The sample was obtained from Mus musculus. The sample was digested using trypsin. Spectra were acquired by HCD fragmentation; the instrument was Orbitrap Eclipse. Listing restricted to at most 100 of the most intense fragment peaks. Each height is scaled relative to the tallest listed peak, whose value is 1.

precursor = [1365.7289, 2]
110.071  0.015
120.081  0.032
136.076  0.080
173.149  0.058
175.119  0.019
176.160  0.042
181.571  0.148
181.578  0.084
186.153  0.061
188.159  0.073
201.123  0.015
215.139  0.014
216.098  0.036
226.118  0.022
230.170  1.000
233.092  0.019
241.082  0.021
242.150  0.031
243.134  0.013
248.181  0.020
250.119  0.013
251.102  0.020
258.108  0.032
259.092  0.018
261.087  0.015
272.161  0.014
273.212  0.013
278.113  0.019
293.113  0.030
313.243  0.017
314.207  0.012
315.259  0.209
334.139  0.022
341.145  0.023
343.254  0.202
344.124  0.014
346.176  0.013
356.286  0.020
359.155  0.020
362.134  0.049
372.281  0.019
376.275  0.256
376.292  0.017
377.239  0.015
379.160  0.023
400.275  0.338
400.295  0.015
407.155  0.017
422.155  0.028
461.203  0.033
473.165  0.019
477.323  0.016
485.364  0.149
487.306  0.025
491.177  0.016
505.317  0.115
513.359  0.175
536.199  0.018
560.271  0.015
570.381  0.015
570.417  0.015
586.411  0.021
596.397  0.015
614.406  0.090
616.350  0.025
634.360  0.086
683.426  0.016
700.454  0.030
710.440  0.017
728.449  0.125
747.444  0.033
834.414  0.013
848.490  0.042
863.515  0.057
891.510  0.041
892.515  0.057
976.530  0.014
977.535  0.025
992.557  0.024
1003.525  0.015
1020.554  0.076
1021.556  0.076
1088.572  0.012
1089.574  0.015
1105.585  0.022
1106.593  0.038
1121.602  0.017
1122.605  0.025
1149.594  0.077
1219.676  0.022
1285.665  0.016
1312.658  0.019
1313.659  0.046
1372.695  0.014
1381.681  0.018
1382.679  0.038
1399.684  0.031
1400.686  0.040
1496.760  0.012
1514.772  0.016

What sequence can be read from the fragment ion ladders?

The neutral mass calculated from the precursor m/z 1365.7289 and charge 2+ is 2729.443 Da.

y-ion series, C-terminus onward, starting at 19.018 (water plus a proton):
y1 376.275: +357.257 = K(+229.16)
y2 505.317: +129.042 = E
y3 634.360: +129.043 = E
y4 747.444: +113.084 = L/I
y5 848.490: +101.046 = T
y6 977.535: +129.045 = E
y7 1105.585: +128.050 = Q
Mass difference, last y ion to MH+: 1624.87 = a gap (residues unknown)

The b ions, taken from the N-terminus, build up from a proton (1.007):
b1 343.254: +342.247 = L/I with the terminal +229.16
b2 400.275: +57.021 = G
b3 513.359: +113.084 = L/I
b4 614.406: +101.047 = T
b5 728.449: +114.043 = N
b6 891.510: +163.061 = Y
b7 1020.554: +129.044 = E
b8 1149.594: +129.040 = E
b9 1312.658: +163.064 = Y
b10 1399.684: +87.026 = S

b 1399.684 plus y 1105.585 differs from the neutral mass plus two protons by 226.19 = a gap (residues unknown)

Partial sequence: (tmt)-LGLTNYEEYS{226.19}QETLEEK(tmt). Any L could be I.

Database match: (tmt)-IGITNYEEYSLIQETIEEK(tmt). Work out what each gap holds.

- LI: calculated 226.168, observed 226.19
Peptide mass: 2729.442 Da (calculated).

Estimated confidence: 99%
Peak assignments: y1 376.275 | y2 505.317 | y3 634.360 | y4 747.444 | y5 848.490 | y6 977.535 | y7 1105.585 | b1 343.254 | b2 400.275 | b3 513.359 | b4 614.406 | b5 728.449 | b6 891.510 | b7 1020.554 | b8 1149.594 | b9 1312.658 | b10 1399.684 | y2-H2O 487.306 | y3-H2O 616.350 | y7-NH3 1088.572 | b4-H2O 596.397 | b5-H2O 710.440 | b7-NH3 1003.525 | b10-H2O 1381.681 | a1 315.259 | a2 372.281 | a3 485.364 | a4 586.411 | a5 700.454 | a6 863.515 | a7 992.557 | a8 1121.602 | int. SL 201.123 | int. IT 215.139 | int. TN 216.098 | int. YS-H2O 233.092 | int. EE-H2O 241.082 | int. IQ 242.150 | int. IE 243.134 | int. NY-CO 250.119 | int. YS 251.102 | int. QE 258.108 | int. EE 259.092 | int. GIT 272.161 | int. NY 278.113 | int. YE 293.113 | int. SLI 314.207 | int. QET-H2O 341.145 | int. QET 359.155 | int. TNY 379.160 | int. NYE 407.155 | int. YEE 422.155 | int. NYEE 536.199 | immonium Y 136.076 | tag ion 230.170 | b7 13C 1021.556 | y7-NH3 13C 1089.574 | b10 13C 1400.686